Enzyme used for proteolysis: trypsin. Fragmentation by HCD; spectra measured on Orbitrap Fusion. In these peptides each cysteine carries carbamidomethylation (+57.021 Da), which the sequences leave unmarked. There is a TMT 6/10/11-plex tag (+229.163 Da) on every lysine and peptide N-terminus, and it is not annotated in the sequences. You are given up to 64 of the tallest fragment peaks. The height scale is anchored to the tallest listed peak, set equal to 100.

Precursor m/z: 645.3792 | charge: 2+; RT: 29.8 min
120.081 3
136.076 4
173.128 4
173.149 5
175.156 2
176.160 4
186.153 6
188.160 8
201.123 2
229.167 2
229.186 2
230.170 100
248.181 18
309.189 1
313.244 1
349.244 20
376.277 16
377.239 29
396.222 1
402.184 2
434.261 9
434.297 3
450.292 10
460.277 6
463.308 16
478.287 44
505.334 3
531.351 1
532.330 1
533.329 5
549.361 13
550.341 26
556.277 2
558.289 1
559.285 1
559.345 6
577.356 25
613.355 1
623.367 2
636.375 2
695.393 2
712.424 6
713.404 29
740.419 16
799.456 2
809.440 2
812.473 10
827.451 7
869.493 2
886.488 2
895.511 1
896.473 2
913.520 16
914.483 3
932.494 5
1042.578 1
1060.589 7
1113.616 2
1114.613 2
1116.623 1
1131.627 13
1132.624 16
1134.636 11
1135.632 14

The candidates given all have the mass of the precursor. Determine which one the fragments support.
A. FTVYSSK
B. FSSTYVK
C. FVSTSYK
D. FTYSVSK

Option: A; peptide: FTVYSSK.

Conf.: confident
Fragment ions: 120.081 -> imm(F), 136.076 -> imm(Y), 173.128 -> internal TV-CO, 201.123 -> internal TV, 230.170 -> cleaved tag, 349.244 -> a(1), 376.277 -> y(1), 377.239 -> b(1), 450.292 -> a(2), 460.277 -> b(2)-H2O, 463.308 -> y(2), 478.287 -> b(2), 532.330 -> y(3)-H2O, 549.361 -> a(3), 550.341 -> y(3), 559.345 -> b(3)-H2O, 577.356 -> b(3), 636.375 -> precursor-H2O++, 695.393 -> y(4)-H2O, 712.424 -> a(4), 713.404 -> y(4), 740.419 -> b(4), 799.456 -> a(5), 809.440 -> b(5)-H2O, 812.473 -> y(5), 827.451 -> b(5), 886.488 -> a(6), 895.511 -> y(6)-H2O, 896.473 -> b(6)-H2O, 913.520 -> y(6), 914.483 -> b(6)